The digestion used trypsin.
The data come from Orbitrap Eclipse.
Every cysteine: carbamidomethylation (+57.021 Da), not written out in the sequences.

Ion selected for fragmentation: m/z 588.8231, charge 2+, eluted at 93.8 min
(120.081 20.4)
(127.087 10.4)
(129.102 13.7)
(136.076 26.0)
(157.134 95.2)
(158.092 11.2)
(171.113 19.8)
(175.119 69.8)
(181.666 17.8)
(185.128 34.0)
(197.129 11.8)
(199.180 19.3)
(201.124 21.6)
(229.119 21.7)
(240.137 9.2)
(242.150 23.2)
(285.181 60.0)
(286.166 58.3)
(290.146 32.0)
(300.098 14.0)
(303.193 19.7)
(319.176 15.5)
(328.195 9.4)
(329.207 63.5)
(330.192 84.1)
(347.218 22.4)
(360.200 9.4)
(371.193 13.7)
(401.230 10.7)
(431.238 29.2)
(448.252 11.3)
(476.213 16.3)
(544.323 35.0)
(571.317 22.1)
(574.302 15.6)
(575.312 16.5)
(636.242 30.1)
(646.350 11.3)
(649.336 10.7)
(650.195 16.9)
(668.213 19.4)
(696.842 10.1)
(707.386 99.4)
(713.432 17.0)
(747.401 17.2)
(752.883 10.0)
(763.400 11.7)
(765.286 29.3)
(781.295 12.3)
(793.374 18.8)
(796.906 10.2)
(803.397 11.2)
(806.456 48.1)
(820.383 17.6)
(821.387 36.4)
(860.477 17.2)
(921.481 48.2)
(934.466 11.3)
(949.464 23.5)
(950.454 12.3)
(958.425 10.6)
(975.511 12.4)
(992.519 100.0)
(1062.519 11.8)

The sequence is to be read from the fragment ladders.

Taking the precursor at m/z 588.8231 with its charge of 2+, we get a neutral mass of 1175.632 Da.

y fragments, read from the C-terminus, starting with one water and one proton (19.018):
y1 175.119: +156.101 = R
y3 360.200: +185.081 = maybe A + N, or G + Q; order not shown
y4 431.238: +71.038 = A
y5 544.323: +113.085 = L/I
y6 707.386: +163.063 = Y
y7 806.456: +99.070 = V
y8 921.481: +115.025 = D
y9 992.519: +71.038 = A
MH+ minus the last y ion: 184.12 = maybe A + L/I; order not shown

With a proton (1.007) as the starting point, the b ladder from the N-terminus reads:
b2 185.128: +184.121 = maybe A + L/I; order not shown
b? 371.193: +186.065 = maybe W, or A + D, or E + G; order not shown

Putting the steps together: <gap 184.121>ADVYLA<gap 185.081>R. This is not a full sequence. Leu and Ile weigh the same, so both are written L.

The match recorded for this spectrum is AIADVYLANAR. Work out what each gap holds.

184.121 = AI (calculated 184.121)
185.081 = NA (calculated 185.080)
Its calculated mass is 1175.630 Da, and the precursor gives 1175.632.

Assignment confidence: almost certain, 99%
What each peak is: {"175.119": "y1", "360.200": "y3", "431.238": "y4", "544.323": "y5", "707.386": "y6", "806.456": "y7", "921.481": "y8", "992.519": "y9", "185.128": "b2", "371.193": "b4", "158.092": "y1-NH3", "157.134": "a2", "136.076": "immonium Y"}